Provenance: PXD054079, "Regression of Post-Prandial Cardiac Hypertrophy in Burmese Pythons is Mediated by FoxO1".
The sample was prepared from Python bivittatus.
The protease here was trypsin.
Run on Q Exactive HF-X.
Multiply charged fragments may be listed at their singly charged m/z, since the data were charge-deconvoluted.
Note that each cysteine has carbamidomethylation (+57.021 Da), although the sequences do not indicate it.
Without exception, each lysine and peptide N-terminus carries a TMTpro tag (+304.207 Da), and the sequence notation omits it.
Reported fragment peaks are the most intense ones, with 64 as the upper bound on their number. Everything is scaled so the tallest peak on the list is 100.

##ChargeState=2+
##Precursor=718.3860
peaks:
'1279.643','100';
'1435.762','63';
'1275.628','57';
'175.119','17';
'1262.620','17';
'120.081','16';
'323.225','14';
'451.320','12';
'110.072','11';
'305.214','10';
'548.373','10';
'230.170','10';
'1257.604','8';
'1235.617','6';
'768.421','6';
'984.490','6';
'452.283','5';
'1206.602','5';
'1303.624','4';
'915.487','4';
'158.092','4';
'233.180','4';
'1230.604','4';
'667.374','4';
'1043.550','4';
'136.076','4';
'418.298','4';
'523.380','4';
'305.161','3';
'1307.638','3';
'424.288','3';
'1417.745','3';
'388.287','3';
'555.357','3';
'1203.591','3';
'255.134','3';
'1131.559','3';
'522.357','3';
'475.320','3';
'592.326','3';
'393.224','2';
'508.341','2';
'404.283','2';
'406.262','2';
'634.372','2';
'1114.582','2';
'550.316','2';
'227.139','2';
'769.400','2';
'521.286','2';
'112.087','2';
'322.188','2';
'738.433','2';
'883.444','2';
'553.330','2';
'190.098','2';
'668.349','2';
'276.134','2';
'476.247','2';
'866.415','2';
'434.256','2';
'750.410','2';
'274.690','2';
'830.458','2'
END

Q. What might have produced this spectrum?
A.
#1 FTNTFQAFR, confident

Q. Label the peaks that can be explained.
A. 112.09 is imm. R-NH3 | 120.08 is imm. F | 158.09 is y1-NH3 | 175.12 is y1 | 305.16 is y2-NH3 | 305.21 is intact tag | 322.19 is y2 | 393.22 is y3 | 424.29 is a1 | 452.28 is b1 | 521.29 is y4 | 553.33 is b2 | 667.37 is b3 | 668.35 is y5 | 750.41 is b4-H2O | 768.42 is b4 | 769.40 is y6 | 866.42 is y7-NH3 | 883.44 is y7 | 915.49 is b5 | 984.49 is y8 | 1043.55 is b6 | 1114.58 is b7 | 1435.76 is parent